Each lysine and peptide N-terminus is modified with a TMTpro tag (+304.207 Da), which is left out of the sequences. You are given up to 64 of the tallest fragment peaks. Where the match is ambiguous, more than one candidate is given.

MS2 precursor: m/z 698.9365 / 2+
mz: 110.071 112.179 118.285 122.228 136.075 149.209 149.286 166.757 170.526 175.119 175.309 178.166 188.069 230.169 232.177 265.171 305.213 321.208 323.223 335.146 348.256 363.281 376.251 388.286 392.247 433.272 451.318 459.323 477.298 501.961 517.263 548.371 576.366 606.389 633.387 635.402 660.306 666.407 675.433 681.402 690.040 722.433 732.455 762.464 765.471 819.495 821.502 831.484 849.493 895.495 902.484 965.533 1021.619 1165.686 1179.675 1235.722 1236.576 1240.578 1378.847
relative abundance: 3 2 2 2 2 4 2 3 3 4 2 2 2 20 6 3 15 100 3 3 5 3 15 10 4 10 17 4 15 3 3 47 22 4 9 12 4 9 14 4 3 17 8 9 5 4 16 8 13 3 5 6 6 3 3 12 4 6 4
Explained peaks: 451.318 is y1 +K | 548.371 is y2 +P | 635.402 is y3 +S | 722.433 is y4 +S | 821.502 is y5 +V | 1021.619 is y7 +TV | 376.251 is b1 +A | 477.298 is b2 +T | 576.366 is b3 +V | 675.433 is b4 +V | 762.464 is b5 +S | 849.493 is b6 +S | 831.484 is b6-18 | 348.256 is a1 | 305.213 is cleaved tag
Candidate peptides: {"ATVVSSPK": "99%"}
PTMs: only the fixed ones; Precursor mass error: +0.1 ppm; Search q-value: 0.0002; Order not fixed by the main ion series: none

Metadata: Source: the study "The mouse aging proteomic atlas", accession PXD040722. Biological source: Mus musculus. Recorded for this sample: strain: C57BL/6J; genotype: wild type; mixed in run: ages 6, 15, 24 and 30 months. The protease here was trypsin. Note that the instrument was Orbitrap Fusion Lumos.